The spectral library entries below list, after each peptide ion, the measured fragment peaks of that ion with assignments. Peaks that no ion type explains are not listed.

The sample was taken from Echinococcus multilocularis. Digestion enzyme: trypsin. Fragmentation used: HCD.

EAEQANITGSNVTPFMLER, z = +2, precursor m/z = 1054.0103
m/z 175.12 (28) "y1"
m/z 183.08 (17) "b2-H2O"
m/z 200.10 (9) "internal QA"
m/z 201.09 (20) "b2"
m/z 240.10 (29) "internal EQ-H2O"
m/z 258.11 (20) "internal EQ"
m/z 304.16 (11) "y2"
m/z 311.14 (11) "internal AEQ-H2O"
m/z 312.12 (24) "b3-H2O"
m/z 314.14 (9) "internal QAN"
m/z 329.15 (21) "internal AEQ"
m/z 330.13 (8) "b3"
m/z 417.24 (18) "y3"
m/z 440.18 (23) "b4-H2O"
m/z 511.21 (22) "b5-H2O"
m/z 529.22 (14) "b5"
m/z 548.29 (11) "y4"
m/z 626.24 (12) "b6-NH3"
m/z 643.27 (8) "b6"
m/z 738.34 (14) "b7-H2O"
m/z 756.35 (9) "b7"
m/z 775.38 (10) "y6-NH3"
m/z 792.41 (93) "y6"
m/z 893.45 (41) "y7"
m/z 992.52 (16) "y8"
m/z 1106.57 (18) "y9"
m/z 1193.60 (15) "y10"
m/z 1250.62 (54) "y11"
m/z 1351.67 (100) "y12"
m/z 1464.75 (17) "y13"
m/z 1578.80 (22) "y14"
m/z 1649.84 (10) "y15"
Reliability: confident